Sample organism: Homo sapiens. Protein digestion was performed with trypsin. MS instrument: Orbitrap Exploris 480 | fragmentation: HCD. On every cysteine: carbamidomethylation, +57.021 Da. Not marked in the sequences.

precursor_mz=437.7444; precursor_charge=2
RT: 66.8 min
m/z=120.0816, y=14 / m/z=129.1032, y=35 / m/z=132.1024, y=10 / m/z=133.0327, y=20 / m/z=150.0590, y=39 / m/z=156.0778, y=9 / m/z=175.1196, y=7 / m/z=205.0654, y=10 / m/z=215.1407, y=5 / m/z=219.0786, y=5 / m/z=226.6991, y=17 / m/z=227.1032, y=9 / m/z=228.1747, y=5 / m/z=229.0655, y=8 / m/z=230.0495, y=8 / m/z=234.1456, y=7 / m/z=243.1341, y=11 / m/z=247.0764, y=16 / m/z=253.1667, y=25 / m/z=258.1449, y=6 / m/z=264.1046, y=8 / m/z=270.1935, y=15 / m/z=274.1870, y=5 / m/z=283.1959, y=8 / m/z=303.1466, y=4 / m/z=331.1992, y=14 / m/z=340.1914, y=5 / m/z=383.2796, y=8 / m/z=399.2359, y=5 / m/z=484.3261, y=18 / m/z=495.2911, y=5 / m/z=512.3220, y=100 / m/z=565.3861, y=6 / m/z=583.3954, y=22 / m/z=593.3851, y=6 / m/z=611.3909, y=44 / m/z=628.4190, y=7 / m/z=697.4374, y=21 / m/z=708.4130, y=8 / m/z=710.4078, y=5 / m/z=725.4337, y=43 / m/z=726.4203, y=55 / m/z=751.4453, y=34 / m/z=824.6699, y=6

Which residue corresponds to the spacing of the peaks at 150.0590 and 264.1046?
The observed gap, 114.0456, agrees with the residue mass of asparagine (N), 114.0429.

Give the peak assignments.
512.3220 b4, 611.3909 b5, 725.4337 b6, 150.0590 y1, 253.1667 b2-NH3, 583.3954 a5, 697.4374 a6, 484.3261 a4, 247.0764 y2-NH3, 270.1935 b2, 243.1341 internal LE, 708.4130 b6-NH3, 264.1046 y2, 383.2796 b3, 593.3851 b5-H2O, 399.2359 internal RLE, 215.1407 internal LE-CO, 495.2911 b4-NH3

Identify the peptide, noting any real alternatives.
LRLEVNM (0.98)

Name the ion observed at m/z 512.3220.
The ion observed at m/z 512.3220 is b4. It represents the first 4 residues (LRLE), charge 1+.

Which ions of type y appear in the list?
y1 and y2.

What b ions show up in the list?
b2, b3, b4, b5 and b6.

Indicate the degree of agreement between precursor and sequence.
0.0 ppm, based on a calculated m/z of 437.7444.